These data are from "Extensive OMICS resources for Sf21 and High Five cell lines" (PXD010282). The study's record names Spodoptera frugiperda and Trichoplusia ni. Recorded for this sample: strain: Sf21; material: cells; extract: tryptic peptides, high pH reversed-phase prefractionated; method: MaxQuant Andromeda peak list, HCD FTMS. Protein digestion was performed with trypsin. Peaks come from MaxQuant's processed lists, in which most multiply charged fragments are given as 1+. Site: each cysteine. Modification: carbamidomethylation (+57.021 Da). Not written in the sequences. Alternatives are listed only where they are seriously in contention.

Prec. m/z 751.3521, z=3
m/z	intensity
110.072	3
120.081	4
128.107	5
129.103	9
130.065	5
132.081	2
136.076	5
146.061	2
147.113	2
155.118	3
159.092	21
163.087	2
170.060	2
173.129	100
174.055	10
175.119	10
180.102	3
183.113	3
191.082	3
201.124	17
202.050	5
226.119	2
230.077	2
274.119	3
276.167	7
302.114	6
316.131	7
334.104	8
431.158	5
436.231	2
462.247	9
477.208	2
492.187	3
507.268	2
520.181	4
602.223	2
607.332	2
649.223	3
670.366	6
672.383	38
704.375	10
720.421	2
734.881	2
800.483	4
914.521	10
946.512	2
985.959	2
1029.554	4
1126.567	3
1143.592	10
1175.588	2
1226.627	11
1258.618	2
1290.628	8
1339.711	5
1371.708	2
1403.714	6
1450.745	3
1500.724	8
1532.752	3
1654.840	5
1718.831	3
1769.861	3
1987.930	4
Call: TVW(+31.99)DWELM(+15.99)NDNKPIWTR
How sure: 0.70
Also possible: TVWDW(+31.99)ELM(+15.99)NDNKPIWTR, probability 0.15
Same sequence; the site is what is uncertain.
Neutral mass: 2251.034 Da
Identified fragments for the leading candidate:
175.119 → y_1
276.167 → y_2
462.247 → y_3
672.383 → y_5
800.483 → y_6
914.521 → y_7
1029.554 → y_8
1143.592 → y_9
1290.628 → y_10
1403.714 → y_11
1532.752 → y_12
1718.831 → y_13
201.124 → b_2
1126.567 → y_9-NH3
1226.627 → y_10-CH4SO
1339.711 → y_11-CH4SO
1654.840 → y_13-CH4SO
1769.861 → y_14-CH4SO
1987.930 → y_15-CH4SO
183.113 → b_2-H2O
173.129 → a_2
230.077 → int ND
274.119 → int DW-CO
302.114 → int DW
316.131 → int WE
334.104 → int W(+31.99)D
431.158 → int DWE
520.181 → int W(+31.99)DW
649.223 → int W(+31.99)DWE
159.092 → Imm-W